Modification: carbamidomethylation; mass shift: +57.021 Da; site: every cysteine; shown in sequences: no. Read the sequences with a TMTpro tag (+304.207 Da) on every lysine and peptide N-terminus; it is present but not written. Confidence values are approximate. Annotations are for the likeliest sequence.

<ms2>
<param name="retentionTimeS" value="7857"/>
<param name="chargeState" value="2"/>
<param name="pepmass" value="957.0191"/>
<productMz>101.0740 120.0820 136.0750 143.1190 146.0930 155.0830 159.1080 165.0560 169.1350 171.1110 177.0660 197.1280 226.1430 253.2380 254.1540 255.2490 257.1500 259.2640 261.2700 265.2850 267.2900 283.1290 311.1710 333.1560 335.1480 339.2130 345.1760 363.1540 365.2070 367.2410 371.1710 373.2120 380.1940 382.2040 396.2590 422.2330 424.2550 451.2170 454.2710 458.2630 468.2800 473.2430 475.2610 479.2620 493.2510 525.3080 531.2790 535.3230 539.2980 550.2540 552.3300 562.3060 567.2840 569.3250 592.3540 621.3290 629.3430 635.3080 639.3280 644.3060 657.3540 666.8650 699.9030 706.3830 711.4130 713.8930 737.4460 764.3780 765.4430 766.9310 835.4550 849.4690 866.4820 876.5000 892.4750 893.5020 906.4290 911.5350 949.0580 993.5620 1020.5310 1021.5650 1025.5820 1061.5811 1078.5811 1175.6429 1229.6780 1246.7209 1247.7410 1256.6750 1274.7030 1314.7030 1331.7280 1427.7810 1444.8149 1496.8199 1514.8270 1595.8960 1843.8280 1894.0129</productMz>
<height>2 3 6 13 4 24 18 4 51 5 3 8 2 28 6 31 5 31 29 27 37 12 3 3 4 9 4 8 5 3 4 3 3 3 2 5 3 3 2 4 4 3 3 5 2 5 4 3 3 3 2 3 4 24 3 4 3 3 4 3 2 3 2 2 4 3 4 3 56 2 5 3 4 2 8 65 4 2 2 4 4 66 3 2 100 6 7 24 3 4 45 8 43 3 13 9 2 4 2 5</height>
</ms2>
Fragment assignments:
283.13  y2
382.20  y3
639.33  y6
835.46  y8
892.48  y9
1020.53  y10
468.28  b1
569.33  b2
765.44  b4
893.50  b5
1021.57  b6
1078.58  b7
1175.64  b8
1274.70  b9
1331.73  b10
1444.81  b11
451.22  y4-H2O
621.33  y6-H2O
1256.68  b9-H2O
1314.70  b10-NH3
1427.78  b11-NH3
1514.83  b12-NH3
737.45  a4
993.56  a6
143.12  int GI-CO
155.08  int GP
169.14  int PV-CO
171.11  int GI
197.13  int PV
311.17  int GPVG
136.08  Y immonium
Possible peptides:
* YTPVQQGPVGISVTY - 99%
Mods: only the fixed ones | Precursor mass error: -1.6 ppm | Bond coverage: 12 of 14 | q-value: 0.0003 | Residues the ladder does not order: P3-V4, T14-Y15

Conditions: The sample was taken from Cricetulus griseus. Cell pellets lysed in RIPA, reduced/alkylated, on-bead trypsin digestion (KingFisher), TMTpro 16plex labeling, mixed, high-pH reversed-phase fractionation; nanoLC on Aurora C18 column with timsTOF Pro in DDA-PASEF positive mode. Sample conditions: run type: fraction series; strain: CHO-K1 GS; material: cells; extract: tryptic peptides, high pH reversed-phase fraction; fraction: fraction 3. Proteolytic enzyme: trypsin. The mass spectrometer used for acquisition was timsTOF Pro.